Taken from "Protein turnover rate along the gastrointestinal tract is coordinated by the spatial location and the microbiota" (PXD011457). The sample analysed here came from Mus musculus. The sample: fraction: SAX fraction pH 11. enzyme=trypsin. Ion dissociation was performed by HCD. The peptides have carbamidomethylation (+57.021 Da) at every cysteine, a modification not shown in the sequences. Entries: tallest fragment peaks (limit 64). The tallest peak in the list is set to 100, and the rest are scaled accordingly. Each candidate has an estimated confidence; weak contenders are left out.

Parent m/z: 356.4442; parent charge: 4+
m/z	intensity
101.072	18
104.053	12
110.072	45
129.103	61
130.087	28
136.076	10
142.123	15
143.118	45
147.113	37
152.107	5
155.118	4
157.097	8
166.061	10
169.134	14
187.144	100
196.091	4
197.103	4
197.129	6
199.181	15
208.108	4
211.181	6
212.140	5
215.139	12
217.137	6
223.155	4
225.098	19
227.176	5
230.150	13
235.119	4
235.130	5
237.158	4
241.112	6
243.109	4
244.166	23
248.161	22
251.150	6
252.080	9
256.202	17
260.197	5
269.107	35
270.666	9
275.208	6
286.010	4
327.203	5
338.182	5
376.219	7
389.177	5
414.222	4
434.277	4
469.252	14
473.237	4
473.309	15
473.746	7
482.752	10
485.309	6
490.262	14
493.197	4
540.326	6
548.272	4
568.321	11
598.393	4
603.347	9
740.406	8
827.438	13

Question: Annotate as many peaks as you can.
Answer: 104.05 = immonium M, 110.07 = immonium H, 129.10 = y_1-18, 130.09 = y_1-17, 147.11 = y_1, 187.14 = a_2, 197.10 = int HS-28, 197.13 = b_2-18, 215.14 = b_2, 223.16 = int HI-28, 225.10 = int HS, 230.15 = y_2-18, 241.11 = int MH-28, 243.11 = int NGA, 248.16 = y_2, 251.15 = int HI, 269.11 = int MH, 338.18 = int SHI, 376.22 = y_4, 414.22 = y_8(2+), 473.24 = y_5-17, 473.75 = y_9-18(2+), 482.75 = y_9(2+), 490.26 = y_5, 493.20 = int MHSH, 548.27 = y_10(2+), 603.35 = y_6, 740.41 = y_7, 827.44 = y_8

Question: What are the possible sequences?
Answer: LTIMHSHINGATK, 0.99

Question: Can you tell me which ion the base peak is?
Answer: The identity of the m/z 187.144 peak is a_2: the first 2 residues (LT), charge 1+, minus CO.

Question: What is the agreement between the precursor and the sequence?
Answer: Theoretical m/z 356.4435; mass error +1.9 ppm.